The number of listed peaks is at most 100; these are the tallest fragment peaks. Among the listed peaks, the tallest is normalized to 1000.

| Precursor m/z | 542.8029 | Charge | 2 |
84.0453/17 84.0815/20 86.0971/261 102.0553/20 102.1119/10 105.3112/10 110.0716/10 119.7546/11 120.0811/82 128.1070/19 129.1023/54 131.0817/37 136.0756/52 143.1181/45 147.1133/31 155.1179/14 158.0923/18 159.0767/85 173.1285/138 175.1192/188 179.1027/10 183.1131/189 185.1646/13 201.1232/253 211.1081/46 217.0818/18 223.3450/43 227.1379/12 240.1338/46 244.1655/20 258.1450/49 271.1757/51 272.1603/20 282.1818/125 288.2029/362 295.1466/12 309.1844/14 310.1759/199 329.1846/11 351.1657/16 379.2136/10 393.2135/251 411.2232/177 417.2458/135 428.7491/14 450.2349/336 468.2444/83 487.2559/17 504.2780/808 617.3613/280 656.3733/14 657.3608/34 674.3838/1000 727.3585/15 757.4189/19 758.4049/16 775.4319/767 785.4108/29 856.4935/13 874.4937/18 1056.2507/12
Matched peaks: 175.1192 is y(1), 288.2029 is y(2), 417.2458 is y(3), 504.2780 is y(4), 617.3613 is y(5), 309.1844 is y(5)++, 674.3838 is y(6), 775.4319 is y(7), 874.4937 is y(8), 211.1081 is b(2), 310.1759 is b(3), 411.2232 is b(4), 468.2444 is b(5), 158.0923 is y(1)-NH3, 271.1757 is y(2)-NH3, 487.2559 is y(4)-NH3, 656.3733 is y(6)-H2O, 657.3608 is y(6)-NH3, 329.1846 is y(6)-NH3++, 757.4189 is y(7)-H2O, 758.4049 is y(7)-NH3, 379.2136 is y(7)-H2O++, 856.4935 is y(8)-H2O, 428.7491 is y(8)-H2O++, 393.2135 is b(4)-H2O, 450.2349 is b(5)-H2O, 84.0453 is a(1), 183.1131 is a(2), 282.1818 is a(3), 131.0817 is TG-CO internal, 159.0767 is TG internal, 173.1285 is VT-CO internal, 201.1232 is VT internal, 217.0818 is SE internal, 240.1338 is VTG-H2O internal, 258.1450 is VTG internal, 272.1603 is TGL internal, 86.0971 is L/I immonium, 102.0553 is E immonium
Proposed peptides: {"[Gln->pyro-Glu]-QVVTGLSELR": 0.99}
PTMs: cyclisation to pyroglutamate on the N-terminus
Molecular formula: C47H81N13O16
Theoretical neutral mass: 1083.5924 Da
Precursor mass error: -1.1 ppm
Cleavages seen: 8 of 9
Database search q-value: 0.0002
Source protein: 3-ketoacyl-CoA thiolase (BJF96_g5580, A0A2J8C2M8)
Location: 377-386
Organism: Verticillium dahliae
Precursor neutral mass: 1083.591 Da
Residues the ladder does not order: Q1-V2

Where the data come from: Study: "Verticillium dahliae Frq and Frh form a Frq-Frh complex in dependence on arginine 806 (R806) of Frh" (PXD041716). Derived from Verticillium dahliae JR2. Sample details: strain: JR2; material: mycelium; medium: simulated xylem medium; time: 2 days; extract: GFP pull-down eluate. Digestion was done with trypsin. Spectra from Q Exactive HF. Processing: isotope clusters collapsed and converted to charge 1; other peaks left as measured.